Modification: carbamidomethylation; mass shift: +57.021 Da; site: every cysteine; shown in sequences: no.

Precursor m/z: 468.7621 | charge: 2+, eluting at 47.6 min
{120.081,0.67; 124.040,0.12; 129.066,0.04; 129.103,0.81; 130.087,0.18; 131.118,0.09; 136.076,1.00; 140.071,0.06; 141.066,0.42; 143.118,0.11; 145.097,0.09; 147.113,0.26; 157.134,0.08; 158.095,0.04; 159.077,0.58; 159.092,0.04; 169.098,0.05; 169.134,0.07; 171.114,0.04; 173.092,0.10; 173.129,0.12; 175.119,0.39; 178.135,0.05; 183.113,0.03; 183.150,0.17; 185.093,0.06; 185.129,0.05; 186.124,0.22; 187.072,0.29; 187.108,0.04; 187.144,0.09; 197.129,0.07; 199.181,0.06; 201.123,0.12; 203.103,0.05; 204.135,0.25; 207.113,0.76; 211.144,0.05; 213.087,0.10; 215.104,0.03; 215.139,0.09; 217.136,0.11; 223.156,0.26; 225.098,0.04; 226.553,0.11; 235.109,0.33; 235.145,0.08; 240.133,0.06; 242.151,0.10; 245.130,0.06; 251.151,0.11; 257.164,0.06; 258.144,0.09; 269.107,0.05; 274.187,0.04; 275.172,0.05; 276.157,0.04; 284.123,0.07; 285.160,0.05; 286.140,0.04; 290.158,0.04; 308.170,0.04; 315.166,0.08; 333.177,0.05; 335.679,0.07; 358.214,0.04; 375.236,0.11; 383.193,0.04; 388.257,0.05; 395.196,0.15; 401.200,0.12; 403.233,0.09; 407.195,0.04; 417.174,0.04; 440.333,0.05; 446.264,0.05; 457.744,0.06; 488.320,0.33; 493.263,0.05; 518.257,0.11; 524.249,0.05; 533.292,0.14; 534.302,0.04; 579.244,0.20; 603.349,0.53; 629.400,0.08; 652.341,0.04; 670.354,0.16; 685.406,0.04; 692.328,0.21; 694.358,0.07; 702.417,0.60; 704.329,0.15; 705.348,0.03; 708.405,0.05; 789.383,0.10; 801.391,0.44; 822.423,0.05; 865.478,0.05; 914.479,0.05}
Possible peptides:
* AYVDITVR | secure, 99%
Mods: none
Molecular formula: C42H69N11O13
Explained intensity: 30%
Backbone bonds with an ion: 7 of 7
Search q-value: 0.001
Protein: Periplasmic protein (DUF2233) (Ferpe_0083, H9U9Q2)
Residues: 313-320
Taxon: Fervidobacterium pennivorans
Order not shown by the fragments: none
Peak annotations:
136.08  imm Y
158.10  y1-NH3
175.12  y1
207.11  a2
235.11  b2
257.16  y2-NH3
274.19  y2
375.24  y3
488.32  y4
603.35  y5
702.42  y6
865.48  y7
Apparently also in the isolation window: HIGIGKPWDLDR (3+), giving b2 251.15, b3 308.17, y3 403.23, y4 518.26, y6 801.39

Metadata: Origin (species): Fervidobacterium pennivorans DSM 9078. Experimental condition: strain: DSM 9078; genome: CP003260. Proteins were digested with trypsin. Recorded on Orbitrap Exploris 480.